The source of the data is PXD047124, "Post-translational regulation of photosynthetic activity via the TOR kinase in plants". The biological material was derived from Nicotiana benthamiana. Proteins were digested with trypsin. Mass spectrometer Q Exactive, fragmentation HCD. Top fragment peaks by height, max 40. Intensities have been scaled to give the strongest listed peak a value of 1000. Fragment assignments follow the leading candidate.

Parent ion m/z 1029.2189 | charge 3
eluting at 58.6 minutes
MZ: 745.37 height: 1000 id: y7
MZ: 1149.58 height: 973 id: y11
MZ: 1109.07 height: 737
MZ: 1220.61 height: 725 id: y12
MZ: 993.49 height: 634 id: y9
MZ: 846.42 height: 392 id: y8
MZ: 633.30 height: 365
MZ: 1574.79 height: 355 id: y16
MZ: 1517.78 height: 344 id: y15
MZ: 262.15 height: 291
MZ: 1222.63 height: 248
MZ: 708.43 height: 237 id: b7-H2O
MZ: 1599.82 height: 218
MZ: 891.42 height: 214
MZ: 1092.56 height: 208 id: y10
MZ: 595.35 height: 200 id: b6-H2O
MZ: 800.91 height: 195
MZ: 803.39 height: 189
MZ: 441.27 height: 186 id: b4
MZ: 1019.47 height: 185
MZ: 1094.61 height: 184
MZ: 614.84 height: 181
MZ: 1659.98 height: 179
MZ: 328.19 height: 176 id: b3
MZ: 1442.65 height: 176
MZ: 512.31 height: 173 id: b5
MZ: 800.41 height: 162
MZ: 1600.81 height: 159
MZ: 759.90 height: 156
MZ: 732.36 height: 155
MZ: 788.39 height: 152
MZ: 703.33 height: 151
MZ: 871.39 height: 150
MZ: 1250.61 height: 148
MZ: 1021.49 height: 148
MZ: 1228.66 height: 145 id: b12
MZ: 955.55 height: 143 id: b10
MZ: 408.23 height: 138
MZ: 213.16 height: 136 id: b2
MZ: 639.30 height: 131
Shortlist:
1) IVDLATLTGAC[Carbamidomethyl]IVALGPSIAGVFTPSDDLAK, 90%
Modified residues: carbamidomethylation on C11
Molecular formula: C138H229N33O44S
Theoretical neutral mass: 3084.6417 Da
Mass error: -2.2 ppm
Intensity explained: 55%